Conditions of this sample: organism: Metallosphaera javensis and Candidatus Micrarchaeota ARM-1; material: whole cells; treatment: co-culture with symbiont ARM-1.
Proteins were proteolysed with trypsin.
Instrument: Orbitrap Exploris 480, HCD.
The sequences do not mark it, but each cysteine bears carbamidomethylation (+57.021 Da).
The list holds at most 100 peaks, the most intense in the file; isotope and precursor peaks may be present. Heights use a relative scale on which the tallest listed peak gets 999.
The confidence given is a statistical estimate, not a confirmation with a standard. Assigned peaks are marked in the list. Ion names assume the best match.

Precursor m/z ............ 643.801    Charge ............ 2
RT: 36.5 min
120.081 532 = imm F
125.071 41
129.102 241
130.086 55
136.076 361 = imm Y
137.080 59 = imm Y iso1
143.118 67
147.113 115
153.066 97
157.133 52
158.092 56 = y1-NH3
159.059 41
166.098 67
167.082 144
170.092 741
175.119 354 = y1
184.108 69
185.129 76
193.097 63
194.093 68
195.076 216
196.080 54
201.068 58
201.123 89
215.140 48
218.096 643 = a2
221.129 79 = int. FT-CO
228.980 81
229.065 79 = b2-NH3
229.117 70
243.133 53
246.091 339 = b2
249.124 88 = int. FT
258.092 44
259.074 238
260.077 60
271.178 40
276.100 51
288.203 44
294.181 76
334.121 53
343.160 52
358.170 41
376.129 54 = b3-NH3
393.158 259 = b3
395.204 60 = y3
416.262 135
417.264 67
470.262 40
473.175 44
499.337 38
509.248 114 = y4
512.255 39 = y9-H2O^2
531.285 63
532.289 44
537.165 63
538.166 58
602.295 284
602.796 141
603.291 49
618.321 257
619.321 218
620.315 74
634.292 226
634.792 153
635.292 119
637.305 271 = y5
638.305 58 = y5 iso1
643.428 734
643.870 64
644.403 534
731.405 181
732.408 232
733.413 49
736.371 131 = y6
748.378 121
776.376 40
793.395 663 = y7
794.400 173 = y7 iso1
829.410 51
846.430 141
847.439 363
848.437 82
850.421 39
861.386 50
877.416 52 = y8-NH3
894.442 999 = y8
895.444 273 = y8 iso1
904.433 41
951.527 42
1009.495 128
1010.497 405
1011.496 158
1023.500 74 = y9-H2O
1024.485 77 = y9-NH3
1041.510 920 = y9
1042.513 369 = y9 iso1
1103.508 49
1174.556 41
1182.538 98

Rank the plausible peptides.
NMFTGVQNGYR (99%)
Likely also present: QM(ox)YDLSDQIR (2+), giving 276.100: b2 | 288.203: y2 | 416.262: y3 | 531.285: y4 | 618.321: y5 | 731.405: y6 | 846.430: y7 | 1009.495: y8